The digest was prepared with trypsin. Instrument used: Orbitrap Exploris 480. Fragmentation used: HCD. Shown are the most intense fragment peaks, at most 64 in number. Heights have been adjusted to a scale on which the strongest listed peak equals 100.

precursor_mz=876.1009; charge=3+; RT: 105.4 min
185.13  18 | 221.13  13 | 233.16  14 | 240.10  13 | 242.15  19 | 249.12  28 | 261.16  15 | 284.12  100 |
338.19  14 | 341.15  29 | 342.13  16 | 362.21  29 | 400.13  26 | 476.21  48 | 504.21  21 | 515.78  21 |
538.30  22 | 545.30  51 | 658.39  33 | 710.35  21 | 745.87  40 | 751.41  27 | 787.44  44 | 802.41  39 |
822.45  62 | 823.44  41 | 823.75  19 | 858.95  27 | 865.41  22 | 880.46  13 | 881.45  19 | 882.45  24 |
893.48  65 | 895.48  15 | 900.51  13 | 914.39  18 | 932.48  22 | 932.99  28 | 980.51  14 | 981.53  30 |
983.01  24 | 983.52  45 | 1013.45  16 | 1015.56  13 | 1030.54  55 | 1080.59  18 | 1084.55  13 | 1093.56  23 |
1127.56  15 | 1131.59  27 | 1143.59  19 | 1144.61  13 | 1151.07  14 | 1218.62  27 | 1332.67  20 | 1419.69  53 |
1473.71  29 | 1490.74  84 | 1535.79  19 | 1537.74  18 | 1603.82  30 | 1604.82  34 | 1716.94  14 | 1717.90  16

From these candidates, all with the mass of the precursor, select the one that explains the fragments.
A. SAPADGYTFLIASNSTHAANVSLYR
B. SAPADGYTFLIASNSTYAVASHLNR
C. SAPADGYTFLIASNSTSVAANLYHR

A, which is SAPADGYTFLIASNSTHAANVSLYR.

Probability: 0.99
Interpreted peaks:
mz,ion
338.19,y2
538.30,y4
751.41,y6
822.45,y7
893.48,y8
1030.54,y9
515.78,y9^2
1131.59,y10
1218.62,y11
1332.67,y12
1419.69,y13
710.35,y13^2
1490.74,y14
745.87,y14^2
1603.82,y15
802.41,y15^2
858.95,y16^2
932.48,y17^2
983.01,y18^2
1473.71,y14-NH3
1084.55,y20-NH3^2
185.13,internal IA
221.13,internal TF-CO
233.16,internal FL-CO
249.12,internal TF
261.16,internal FL
284.12,internal PAD
341.15,internal PADG
362.21,internal TFL
504.21,internal PADGY
932.99,y17^2+i
983.52,y18^2+i
1604.82,y15+i